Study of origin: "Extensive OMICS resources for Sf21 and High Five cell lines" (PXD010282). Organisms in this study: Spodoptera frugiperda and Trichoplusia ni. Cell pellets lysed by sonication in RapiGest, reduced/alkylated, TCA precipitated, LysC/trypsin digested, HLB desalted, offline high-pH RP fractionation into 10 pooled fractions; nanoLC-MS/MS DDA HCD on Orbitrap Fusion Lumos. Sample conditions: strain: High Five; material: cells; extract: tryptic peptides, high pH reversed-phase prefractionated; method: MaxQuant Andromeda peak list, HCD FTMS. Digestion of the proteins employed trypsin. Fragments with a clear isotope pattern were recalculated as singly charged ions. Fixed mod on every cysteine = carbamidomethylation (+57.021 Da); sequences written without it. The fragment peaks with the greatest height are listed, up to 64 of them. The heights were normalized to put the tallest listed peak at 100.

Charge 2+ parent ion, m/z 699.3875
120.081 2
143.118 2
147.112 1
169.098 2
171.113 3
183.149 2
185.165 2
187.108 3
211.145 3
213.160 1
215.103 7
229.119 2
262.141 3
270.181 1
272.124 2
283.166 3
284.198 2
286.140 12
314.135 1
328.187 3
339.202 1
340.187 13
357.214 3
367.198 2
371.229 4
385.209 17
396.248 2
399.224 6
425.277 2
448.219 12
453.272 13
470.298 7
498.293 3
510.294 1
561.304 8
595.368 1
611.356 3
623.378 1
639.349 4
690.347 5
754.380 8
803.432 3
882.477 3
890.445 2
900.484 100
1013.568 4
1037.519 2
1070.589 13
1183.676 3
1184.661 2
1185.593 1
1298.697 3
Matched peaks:
- 147.112: y1
- 262.141: y2
- 448.219: y3
- 561.304: y4
- 690.347: y5
- 803.432: y6
- 900.484: y7
- 1013.568: y8
- 1070.589: y9
- 1183.676: y10
- 1298.697: y11
- 215.103: b2
- 328.187: b3
- 385.209: b4
- 498.293: b5
- 882.477: y7-H2O
- 367.198: b4-H2O
- 187.108: a2
- 357.214: a4
- 470.298: a5
- 143.118: internal-LG-CO
- 171.113: internal-LG
- 183.149: internal-IP-CO
- 211.145: internal-IP
- 229.119: internal-DL
- 284.198: internal-LGI
- 286.140: internal-DLG
- 340.187: internal-PLE
- 399.224: internal-DLGI
- 453.272: internal-IPLE
- 639.349: internal-PLELW
- 754.380: internal-PLELWD
Possible sequences:
* VDLGIPLELWDK	confident, 99%
Elemental formula: C66H104N14O19
Theoretical neutral mass: 1396.7602 Da
Intensity explained: 88%
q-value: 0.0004
Observed mass: 1396.760 Da
Residues whose order the peaks leave open: none